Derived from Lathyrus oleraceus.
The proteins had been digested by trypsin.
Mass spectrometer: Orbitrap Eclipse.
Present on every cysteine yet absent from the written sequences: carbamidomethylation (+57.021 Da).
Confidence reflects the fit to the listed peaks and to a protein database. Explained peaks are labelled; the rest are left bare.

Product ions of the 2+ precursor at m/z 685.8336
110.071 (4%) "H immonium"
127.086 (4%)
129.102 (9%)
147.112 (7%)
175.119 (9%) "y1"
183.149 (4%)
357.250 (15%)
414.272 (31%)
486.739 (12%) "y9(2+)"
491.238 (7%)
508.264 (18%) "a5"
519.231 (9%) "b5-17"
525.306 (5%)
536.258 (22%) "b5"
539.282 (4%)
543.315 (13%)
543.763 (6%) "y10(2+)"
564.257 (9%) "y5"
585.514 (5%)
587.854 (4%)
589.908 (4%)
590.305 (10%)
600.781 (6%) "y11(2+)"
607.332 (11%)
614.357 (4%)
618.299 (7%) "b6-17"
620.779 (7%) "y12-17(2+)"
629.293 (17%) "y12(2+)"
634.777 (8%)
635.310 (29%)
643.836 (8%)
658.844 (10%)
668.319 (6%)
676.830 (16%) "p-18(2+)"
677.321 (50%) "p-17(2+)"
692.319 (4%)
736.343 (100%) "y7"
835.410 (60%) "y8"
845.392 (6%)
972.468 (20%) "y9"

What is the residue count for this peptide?
Its length is 13 residues.

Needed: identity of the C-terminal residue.
R, that is, arginine.

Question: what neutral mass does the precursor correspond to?
Subtract 1.00728 from the m/z and multiply the result by 2: 1369.653 Da.

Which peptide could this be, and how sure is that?
- LGNNHVTATCGAR | 99%

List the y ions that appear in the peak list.
y1, y5, y7, y8, y9, y10, y11 and y12.

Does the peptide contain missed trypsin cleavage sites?
None.

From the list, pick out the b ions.
b5.

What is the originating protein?
Enoyl reductase (ER) domain-containing protein (KIW84_074707, A0A9D5A093, Pisum sativum), residues 179 to 191.